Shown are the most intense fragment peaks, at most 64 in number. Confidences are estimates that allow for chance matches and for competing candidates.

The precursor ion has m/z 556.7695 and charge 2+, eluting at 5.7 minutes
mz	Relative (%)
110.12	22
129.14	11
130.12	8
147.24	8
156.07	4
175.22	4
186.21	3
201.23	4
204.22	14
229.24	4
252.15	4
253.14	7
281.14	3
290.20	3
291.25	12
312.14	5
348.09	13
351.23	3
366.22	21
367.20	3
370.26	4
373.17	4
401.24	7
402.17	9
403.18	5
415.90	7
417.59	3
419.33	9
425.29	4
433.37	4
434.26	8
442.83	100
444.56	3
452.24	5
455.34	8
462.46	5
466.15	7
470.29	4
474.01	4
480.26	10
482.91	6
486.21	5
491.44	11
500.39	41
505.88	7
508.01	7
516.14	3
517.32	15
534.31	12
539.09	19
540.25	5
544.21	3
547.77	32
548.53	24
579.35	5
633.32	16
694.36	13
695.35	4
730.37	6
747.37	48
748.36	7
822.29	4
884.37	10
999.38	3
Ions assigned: y8^2 = 442.83; y7 = 747.37; y9^2 = 500.39; prec-18^2 = 547.77; imm. H = 110.12; b3 = 366.22; y6 = 633.32; y5-17 = 517.32; y2 = 204.22; b6 = 694.36; b3-18 or b6^2 = 348.09; y3 = 291.25; y5 = 534.31; y9-18^2 = 491.44; y1-18 = 129.14; y8 = 884.37; b4 = 480.26; y4 = 419.33; y4-17 = 402.17; y1 = 147.24; y7 isotope = 748.36; y4-18 = 401.24; y7-17 = 730.37; b5 = 579.35; a4 = 452.24; a2 = 201.23; b7 = 822.29; b6 isotope = 695.35; b2 = 229.24; y2-18 = 186.21; b3 isotope = 367.20
Best hit: LDHNVDQSGK, 0.99
Formula: C45H73N15O18
Calculated monoisotopic mass: 1111.5258 Da
Share of listed intensity explained: 71%
Backbone bonds with an ion: 9 of 9
From protein: R3H domain-containing protein 1 (R3HDM1, Q15032)
Location: 212-221
Specificity: one end was not made by the enzyme
Order taken from the database: none

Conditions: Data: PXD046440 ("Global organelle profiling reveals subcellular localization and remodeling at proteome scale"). The study's record names Homo sapiens and Human coronavirus OC43. Recorded for this sample: strain: HEK293; material: cells. Digestion enzyme: trypsin. Tandem mass spectra were obtained on Orbitrap Fusion Lumos by means of HCD fragmentation. MS2 resolution: low (0.5 m/z tolerance).